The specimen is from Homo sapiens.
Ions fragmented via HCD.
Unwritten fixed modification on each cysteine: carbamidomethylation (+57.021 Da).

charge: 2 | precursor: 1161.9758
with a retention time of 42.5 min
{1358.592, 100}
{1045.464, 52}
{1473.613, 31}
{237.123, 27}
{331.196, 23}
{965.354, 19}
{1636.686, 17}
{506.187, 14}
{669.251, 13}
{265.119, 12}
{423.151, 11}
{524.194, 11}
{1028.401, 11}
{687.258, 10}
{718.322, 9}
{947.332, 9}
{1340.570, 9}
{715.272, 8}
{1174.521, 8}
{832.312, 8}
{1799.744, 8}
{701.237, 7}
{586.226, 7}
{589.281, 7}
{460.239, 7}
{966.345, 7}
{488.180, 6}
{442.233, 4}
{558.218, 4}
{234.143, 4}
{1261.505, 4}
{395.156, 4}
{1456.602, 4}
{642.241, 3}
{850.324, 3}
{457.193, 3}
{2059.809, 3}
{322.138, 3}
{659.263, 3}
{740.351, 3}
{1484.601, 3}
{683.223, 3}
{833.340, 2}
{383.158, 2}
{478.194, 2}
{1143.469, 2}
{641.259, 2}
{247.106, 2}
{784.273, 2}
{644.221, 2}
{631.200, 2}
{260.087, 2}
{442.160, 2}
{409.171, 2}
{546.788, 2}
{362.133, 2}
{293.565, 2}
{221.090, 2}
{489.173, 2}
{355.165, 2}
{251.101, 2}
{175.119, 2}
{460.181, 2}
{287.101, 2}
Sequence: TYGSDYYDPSEPTEEEEPSK
Estimated confidence: 0.99
Mods: none
Chemical formula: C100H139N21O43
Calculated monoisotopic mass: 2321.9336 Da
Error: +1.5 ppm
Explained intensity: 82%
Bonds covered: 14 of 19
From protein: Splicing factor, suppressor of white-apricot homolog (SFSWAP, Q12872)
Protein positions: 152-171
Fragment ions: 1358.59: y12, 1045.46: y9, 1473.61: y13, 237.12: a2, 331.20: y3, 965.35: b8, 1636.69: y14, 506.19: b5-H2O, 669.25: b6-H2O, 265.12: b2, 423.15: int. YGSD, 524.19: b5, 687.26: b6, 718.32: y6, 947.33: b8-H2O, 1340.57: y12-H2O, 715.27: int. PTEEEE, 1174.52: y10, 832.31: b7-H2O, 1799.74: y15, 589.28: y5, 460.24: y4, 442.23: y4-H2O, 234.14: y2, 1456.60: y13-NH3, 850.32: b7, 457.19: int. EPTE, 322.14: b3, 659.26: a6, 247.11: b2-H2O, 260.09: int. GSD, 442.16: int. DYY, 409.17: b4, 221.09: int. YG